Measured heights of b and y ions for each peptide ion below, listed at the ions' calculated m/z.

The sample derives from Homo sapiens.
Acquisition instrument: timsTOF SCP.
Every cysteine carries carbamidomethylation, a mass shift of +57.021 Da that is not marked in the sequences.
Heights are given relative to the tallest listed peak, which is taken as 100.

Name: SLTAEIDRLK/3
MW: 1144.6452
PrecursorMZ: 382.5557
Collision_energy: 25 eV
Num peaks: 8
387.229 66 y6^2
416.298 78 y3
422.748 100 y7^2
473.272 70 y8^2
531.325 70 y4
644.409 43 y5
773.452 47 y6
844.489 61 y7

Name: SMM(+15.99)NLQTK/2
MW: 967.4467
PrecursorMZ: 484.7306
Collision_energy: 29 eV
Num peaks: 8
366.115 57 b3
376.219 66 y3
480.158 52 b4
489.303 100 y4
593.242 16 b5
603.346 84 y5
750.381 95 y6
881.422 43 y7

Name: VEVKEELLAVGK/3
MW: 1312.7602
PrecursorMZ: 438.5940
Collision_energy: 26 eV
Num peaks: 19
204.134 44 y2
229.118 53 b2
300.708 63 y6^2
303.203 42 y3
374.240 70 y4
456.282 44 b4
487.324 41 y5
493.798 100 y9^2
543.332 59 y10^2
585.324 31 b5
600.408 21 y6
607.853 50 y11^2
714.367 41 b6
729.451 20 y7
827.451 71 b7
858.493 26 y8
940.535 11 b8
986.588 25 y9
1011.572 19 b9

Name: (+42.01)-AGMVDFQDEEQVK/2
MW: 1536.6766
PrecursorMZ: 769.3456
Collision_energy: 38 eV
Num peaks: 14
246.181 33 y2
302.117 100 b3
374.240 62 y3
401.185 37 b4
503.282 50 y4
516.212 37 b5
632.325 32 y5
663.281 4 b6
747.352 62 y6
875.411 58 y7
906.366 33 b8
1022.479 53 y8
1137.506 68 y9
1236.574 25 y10

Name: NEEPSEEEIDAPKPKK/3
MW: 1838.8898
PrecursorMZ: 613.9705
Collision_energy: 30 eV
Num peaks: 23
244.093 16 b2
275.208 10 y2
372.261 14 y3
373.135 25 b3
448.782 15 y8^2
500.355 14 y4
513.303 12 y9^2
557.220 14 b5
597.408 20 y5
642.346 16 y11^2
668.445 9 y6
685.862 10 y12^2
686.263 16 b6
734.388 100 y13^2
734.826 2 b13^2
783.472 12 y7
798.909 17 y14^2
815.305 11 b7
863.431 22 y15^2
896.556 9 y8
944.348 10 b8
1057.432 9 b9
1283.684 8 y11

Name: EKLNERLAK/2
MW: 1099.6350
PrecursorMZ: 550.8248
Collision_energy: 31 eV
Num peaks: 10
258.145 37 b2
331.234 38 y3
485.272 56 b4
487.335 29 y4
616.378 68 y5
730.421 100 y6
770.416 31 b6
843.505 35 y7
883.500 55 b7
954.537 38 b8

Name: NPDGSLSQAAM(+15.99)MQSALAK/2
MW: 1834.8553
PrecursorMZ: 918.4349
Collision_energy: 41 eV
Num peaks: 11
384.151 24 b4
402.271 73 y4
471.183 100 b5
489.303 52 y5
584.267 46 b6
748.402 70 y7
799.358 59 b8
870.395 62 b9
895.438 41 y8
941.432 52 b10
1165.570 23 y11

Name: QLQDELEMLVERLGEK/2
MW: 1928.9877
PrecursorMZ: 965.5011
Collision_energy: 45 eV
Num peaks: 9
333.177 100 y3
485.235 73 b4
602.362 81 y5
614.278 37 b5
727.362 73 b6
731.405 52 y6
830.473 62 y7
943.557 51 y8
1074.598 40 y9

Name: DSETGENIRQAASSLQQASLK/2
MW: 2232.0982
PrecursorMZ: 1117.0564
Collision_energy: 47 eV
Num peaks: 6
347.229 46 y3
418.266 63 y4
546.325 100 y5
846.348 57 b8
874.499 29 y8
1032.568 38 y10